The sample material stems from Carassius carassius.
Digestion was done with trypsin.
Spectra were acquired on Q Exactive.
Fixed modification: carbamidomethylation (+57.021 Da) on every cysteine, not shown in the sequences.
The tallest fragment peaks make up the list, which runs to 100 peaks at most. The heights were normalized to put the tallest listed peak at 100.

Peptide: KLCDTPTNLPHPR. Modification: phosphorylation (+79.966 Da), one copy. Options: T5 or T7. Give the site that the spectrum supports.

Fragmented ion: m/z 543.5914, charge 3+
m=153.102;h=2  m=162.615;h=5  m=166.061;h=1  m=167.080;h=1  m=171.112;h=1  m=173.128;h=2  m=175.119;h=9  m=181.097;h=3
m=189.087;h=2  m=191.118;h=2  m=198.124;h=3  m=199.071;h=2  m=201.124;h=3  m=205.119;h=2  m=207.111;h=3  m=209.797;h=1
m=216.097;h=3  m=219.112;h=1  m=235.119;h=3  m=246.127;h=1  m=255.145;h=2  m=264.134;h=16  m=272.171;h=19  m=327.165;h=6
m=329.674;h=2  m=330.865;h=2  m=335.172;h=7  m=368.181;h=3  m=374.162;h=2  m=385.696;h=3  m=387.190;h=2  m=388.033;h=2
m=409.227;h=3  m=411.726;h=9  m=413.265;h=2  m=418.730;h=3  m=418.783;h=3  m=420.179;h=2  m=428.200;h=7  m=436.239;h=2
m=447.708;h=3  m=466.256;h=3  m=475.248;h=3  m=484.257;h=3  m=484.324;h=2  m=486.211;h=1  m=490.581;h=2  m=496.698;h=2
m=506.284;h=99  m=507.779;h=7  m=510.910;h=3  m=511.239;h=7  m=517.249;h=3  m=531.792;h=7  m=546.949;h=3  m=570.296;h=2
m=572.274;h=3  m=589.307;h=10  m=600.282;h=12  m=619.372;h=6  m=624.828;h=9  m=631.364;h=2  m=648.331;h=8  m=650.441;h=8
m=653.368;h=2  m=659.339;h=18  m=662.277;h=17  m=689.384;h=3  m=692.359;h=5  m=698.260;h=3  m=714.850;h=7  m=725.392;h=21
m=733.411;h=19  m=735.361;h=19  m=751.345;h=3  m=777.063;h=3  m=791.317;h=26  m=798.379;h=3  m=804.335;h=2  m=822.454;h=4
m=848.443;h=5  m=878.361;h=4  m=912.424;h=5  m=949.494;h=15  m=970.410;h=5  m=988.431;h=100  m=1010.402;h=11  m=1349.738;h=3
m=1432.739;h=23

Ion evidence (y(8) 2+ at 466.256 and b(5) at 698.260) fits T5, not T7. T5 is the modified position, so the peptide reads KLCDT(ph)PTNLPHPR.

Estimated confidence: 99%
Fragment matches: [(175.119, "y(1)"), (205.119, "y(3) 2+"), (255.145, "y(2)-NH3"), (272.171, "y(2)"), (409.227, "y(3)"), (466.256, "y(8) 2+"), (496.698, "b(8)-H2O 2+"), (506.284, "y(4)"), (507.779, "y(9)-H3PO4 2+"), (517.249, "b(4)"), (600.282, "b(5)-H3PO4"), (619.372, "y(5)"), (698.260, "b(5)"), (733.411, "y(6)"), (798.379, "b(7)-H3PO4"), (912.424, "b(8)-H3PO4"), (1010.402, "b(8)")]